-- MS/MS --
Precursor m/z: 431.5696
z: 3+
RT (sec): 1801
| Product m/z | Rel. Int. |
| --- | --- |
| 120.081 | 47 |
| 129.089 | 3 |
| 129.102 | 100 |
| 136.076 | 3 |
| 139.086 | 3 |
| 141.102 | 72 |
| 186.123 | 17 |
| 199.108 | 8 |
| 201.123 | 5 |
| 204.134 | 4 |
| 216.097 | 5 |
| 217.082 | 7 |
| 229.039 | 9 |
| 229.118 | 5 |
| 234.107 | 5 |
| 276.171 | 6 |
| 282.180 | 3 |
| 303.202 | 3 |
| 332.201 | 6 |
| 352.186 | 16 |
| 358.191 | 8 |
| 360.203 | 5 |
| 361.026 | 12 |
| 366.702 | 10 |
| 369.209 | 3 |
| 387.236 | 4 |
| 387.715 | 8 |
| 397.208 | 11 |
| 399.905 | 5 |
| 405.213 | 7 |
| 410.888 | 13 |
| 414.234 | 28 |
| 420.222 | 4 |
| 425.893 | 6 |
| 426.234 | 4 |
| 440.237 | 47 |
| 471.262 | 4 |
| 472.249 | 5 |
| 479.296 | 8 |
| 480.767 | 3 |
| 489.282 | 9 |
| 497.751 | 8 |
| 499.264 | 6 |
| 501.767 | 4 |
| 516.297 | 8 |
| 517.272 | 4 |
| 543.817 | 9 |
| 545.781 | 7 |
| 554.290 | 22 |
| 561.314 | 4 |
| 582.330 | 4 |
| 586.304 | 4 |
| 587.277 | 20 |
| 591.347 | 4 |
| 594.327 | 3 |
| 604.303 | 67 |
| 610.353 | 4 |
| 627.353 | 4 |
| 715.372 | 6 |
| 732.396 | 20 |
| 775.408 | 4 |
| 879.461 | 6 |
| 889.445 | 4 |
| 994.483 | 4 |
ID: [Carbamidomethyl]-KLDFKDRVQS (favoured) or K[Carbamidomethyl]LDFKDRVQS (outside chance)
Too few site-determining ions to place the modification firmly.
Protein: Microtubule-associated protein tau (MAPT, P10636)
Fragment assignments for the leading candidate: immonium F at 120.081, b2-H2O++ at 141.102, b1 at 186.123, b3-NH3++ at 199.108, internal LD-CO at 201.123, y2-H2O at 216.097, y2-NH3 at 217.082, internal LD at 229.118, y2 at 234.107, internal FK at 276.171, b2-NH3 at 282.180, y6-NH3++ at 358.191, y6++ at 366.702, b3-NH3 at 397.208, b3 at 414.234, precursor-NH3+++ at 425.893, y7++ at 440.237, y4-H2O at 471.262, y4-NH3 at 472.249, b7++ at 480.767, y4 at 489.282, y8++ at 497.751, internal DRVQ at 499.264, y9-NH3++ at 545.781, y9++ at 554.290, y5-NH3 at 587.277, b9++ at 594.327, y5 at 604.303, y6-NH3 at 715.372, y6 at 732.396, y7 at 879.461, y8 at 994.483

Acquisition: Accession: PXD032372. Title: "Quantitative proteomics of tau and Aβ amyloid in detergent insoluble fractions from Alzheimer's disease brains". Source species: Homo sapiens. Sample details: material: frontal cortex; clinical group: Alzheimer's disease. Proteolysis was carried out with Lys-N. Instrument: Orbitrap Eclipse (fragmentation by HCD).